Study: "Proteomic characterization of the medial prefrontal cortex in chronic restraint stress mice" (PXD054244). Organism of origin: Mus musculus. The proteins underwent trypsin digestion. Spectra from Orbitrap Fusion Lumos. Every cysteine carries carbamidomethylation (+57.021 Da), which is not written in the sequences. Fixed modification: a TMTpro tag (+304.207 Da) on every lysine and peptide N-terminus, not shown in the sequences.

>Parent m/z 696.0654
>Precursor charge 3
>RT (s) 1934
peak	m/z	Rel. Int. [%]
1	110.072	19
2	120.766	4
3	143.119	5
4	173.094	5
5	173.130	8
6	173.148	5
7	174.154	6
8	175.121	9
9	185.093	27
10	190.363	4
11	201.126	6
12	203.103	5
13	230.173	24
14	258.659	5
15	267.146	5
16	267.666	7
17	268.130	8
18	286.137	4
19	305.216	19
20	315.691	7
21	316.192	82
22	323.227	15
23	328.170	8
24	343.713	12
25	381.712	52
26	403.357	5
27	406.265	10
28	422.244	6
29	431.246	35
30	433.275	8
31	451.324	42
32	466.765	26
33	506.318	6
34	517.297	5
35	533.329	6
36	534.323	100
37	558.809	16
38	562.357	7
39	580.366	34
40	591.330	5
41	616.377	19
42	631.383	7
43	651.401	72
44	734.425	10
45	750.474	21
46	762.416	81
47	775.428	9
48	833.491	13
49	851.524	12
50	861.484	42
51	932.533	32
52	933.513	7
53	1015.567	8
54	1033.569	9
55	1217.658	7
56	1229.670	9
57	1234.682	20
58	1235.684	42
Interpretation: TQPMVATTTTVAEK - 0.99
Molecular formula: C78[13C]14H158N18[15N]4O29S; Theoretical neutral mass: 2085.1637 Da; Mass error: +5.1 ppm; Matched intensity: 59%; Backbone bonds with an ion: 12 of 13; From protein: Methyl-CpG-binding protein 2 (Mecp2, Q9Z2D6); Protein positions: 434-447; Order taken from the database: none
Annotated peaks:
m/z 534.32: b2
m/z 762.42: b4
m/z 651.40: y3
m/z 451.32: y1
m/z 1235.68: b9
m/z 861.48: b5
m/z 580.37: y2
m/z 932.53: b6
m/z 185.09: int(TT-H2O)
m/z 750.47: y4
m/z 305.22: tag ion
m/z 833.49: y5-H2O
m/z 851.52: y5
m/z 406.27: b1
m/z 734.43: a4
m/z 1033.57: b7
m/z 328.17: int(PMV)
m/z 1015.57: b7-H2O
m/z 173.13: int(TV-CO)
m/z 562.36: y2-H2O
m/z 631.38: b3
m/z 1217.66: b9-H2O
m/z 201.13: int(TV)
m/z 506.32: a2
m/z 173.09: int(AT)
m/z 517.30: b2-NH3
m/z 203.10: int(TT)